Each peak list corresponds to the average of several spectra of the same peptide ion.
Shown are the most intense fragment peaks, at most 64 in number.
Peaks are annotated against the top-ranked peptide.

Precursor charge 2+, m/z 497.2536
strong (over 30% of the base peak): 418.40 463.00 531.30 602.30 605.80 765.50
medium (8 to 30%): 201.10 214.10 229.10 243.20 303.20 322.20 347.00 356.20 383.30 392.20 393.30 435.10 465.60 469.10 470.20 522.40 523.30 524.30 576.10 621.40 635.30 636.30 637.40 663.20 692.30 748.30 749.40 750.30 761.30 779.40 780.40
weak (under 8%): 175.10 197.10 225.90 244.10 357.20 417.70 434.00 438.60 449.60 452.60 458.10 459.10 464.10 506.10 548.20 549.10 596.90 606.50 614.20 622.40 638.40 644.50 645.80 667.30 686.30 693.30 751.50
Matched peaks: 175.10 -> y1 +R, 303.20 -> y2 +Q, 418.40 -> y3 +D, 531.30 -> y4 +I, 602.30 -> y5 +A, 765.50 -> y6 +Y, 383.30 -> y6^2+, 229.10 -> b2 +DI, 392.20 -> b3 +Y, 201.10 -> a2
Peptide: DIYAIDQR (high)
Modifications: none
Organism: Schizosaccharomyces pombe

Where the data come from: The material is from Schizosaccharomyces pombe. Fragmentation was done with CID. Low-resolution MS/MS; allow 0.5 m/z on fragment masses.